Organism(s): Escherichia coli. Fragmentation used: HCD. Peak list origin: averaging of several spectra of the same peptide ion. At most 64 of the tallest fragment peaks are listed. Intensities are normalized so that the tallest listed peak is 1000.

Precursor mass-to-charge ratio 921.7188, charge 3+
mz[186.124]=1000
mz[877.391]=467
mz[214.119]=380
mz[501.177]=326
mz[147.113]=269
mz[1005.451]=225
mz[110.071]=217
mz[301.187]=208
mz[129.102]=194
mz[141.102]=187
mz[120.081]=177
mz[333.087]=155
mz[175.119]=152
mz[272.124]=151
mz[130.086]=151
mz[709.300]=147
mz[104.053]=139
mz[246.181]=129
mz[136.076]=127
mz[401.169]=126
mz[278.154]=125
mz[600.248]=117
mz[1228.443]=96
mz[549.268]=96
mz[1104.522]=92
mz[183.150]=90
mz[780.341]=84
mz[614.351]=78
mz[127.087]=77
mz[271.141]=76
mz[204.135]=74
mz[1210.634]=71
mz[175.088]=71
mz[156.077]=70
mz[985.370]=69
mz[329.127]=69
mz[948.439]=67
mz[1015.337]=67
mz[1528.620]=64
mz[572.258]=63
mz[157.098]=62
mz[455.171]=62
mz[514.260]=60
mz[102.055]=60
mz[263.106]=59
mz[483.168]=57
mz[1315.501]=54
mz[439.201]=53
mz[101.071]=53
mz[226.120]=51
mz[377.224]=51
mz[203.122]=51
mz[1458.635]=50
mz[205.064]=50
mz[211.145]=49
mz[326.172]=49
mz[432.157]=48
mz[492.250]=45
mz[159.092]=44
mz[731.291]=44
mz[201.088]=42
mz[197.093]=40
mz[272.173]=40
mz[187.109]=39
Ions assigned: {"147.113": "y1 +K", "278.154": "y2 +M", "377.224": "y3 +V", "492.250": "y4 +D", "549.268": "y5 +G", "709.300": "y6 +C(+57.02)", "780.341": "y7 +A", "877.391": "y8 +P", "439.201": "y8^2", "948.439": "y9 +A", "1005.451": "y10 +G", "1104.522": "y11 +V", "214.119": "b2 +NV", "271.141": "b3 +G", "985.370": "b9", "1228.443": "b11 +EN", "129.102": "y1-H2O", "130.086": "y1-NH3", "197.093": "b2-NH3", "186.124": "a2", "157.098": "internal-VG", "226.120": "internal-GAP", "263.106": "internal-FD", "272.124": "internal-GDV", "329.127": "internal-PAC(+57.02)", "333.087": "internal-C(+57.02)GD", "432.157": "internal-C(+57.02)GDV", "501.177": "internal-PAC(+57.02)GD", "600.248": "internal-PAC(+57.02)GDV", "102.055": "imm(E)", "104.053": "imm(M)", "120.081": "imm(F)"}
Suggested sequence: NVGSFDNNDENVGSGMVGAPAC(+57.02)GDVMK with a sodium ion in place of a proton (+21.982 Da) (unlocalised) - very strong
Source protein: Iron-sulfur cluster assembly scaffold protein IscU (iscU, P0ACD4) | Location: 16-42